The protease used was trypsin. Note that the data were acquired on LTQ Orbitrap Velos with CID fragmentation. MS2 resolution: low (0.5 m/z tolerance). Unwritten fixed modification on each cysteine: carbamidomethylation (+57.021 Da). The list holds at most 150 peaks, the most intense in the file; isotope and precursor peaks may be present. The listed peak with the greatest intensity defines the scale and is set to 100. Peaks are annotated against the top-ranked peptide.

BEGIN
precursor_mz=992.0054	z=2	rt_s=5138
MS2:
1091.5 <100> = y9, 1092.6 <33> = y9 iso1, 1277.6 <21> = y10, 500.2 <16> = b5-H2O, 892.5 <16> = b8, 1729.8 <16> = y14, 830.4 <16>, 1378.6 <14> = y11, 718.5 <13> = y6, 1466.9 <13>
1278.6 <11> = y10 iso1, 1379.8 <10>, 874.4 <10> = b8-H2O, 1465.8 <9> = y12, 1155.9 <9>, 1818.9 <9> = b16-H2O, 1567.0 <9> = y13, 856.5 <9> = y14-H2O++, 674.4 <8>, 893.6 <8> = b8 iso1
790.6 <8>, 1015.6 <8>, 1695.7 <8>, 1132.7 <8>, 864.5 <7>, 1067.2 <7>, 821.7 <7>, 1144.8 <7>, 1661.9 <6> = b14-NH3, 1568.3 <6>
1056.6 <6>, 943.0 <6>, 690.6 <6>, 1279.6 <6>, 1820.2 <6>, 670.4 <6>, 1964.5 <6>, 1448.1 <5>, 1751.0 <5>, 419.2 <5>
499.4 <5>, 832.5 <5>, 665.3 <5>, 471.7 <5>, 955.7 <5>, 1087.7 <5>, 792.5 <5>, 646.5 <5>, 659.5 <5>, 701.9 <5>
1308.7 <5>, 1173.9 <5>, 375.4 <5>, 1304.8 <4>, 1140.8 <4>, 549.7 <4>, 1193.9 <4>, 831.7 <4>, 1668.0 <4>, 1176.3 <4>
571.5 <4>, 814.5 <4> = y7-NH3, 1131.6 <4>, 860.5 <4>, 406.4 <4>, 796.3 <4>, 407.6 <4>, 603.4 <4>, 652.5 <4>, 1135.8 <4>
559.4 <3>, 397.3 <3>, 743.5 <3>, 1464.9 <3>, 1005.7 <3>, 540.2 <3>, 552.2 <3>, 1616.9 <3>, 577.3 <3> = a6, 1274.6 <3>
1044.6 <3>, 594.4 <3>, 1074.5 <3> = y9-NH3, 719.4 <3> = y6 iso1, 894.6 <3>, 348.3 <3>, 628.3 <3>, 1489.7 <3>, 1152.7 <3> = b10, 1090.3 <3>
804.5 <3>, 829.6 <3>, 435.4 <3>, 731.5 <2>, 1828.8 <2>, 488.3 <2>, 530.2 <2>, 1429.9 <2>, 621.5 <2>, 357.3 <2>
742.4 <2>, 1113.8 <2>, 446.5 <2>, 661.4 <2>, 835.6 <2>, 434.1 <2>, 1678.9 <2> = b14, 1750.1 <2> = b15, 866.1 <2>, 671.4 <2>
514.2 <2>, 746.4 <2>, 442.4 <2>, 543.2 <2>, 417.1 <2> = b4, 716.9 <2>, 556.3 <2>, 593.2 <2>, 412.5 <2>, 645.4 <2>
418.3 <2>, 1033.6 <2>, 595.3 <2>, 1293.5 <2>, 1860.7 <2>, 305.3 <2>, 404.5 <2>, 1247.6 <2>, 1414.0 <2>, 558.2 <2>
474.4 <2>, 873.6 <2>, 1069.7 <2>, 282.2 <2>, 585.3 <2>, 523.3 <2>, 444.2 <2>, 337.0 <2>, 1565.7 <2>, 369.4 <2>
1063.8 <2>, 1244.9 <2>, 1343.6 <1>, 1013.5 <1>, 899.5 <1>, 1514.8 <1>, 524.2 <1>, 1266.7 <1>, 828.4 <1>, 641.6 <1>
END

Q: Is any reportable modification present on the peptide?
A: No, none.

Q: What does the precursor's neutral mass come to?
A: 1981.996 Da = 2 × (m/z − 1.00728).

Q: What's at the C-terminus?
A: Lysine [K].

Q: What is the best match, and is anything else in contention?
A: PGVYTSTWPYLNWIASK, probability 99%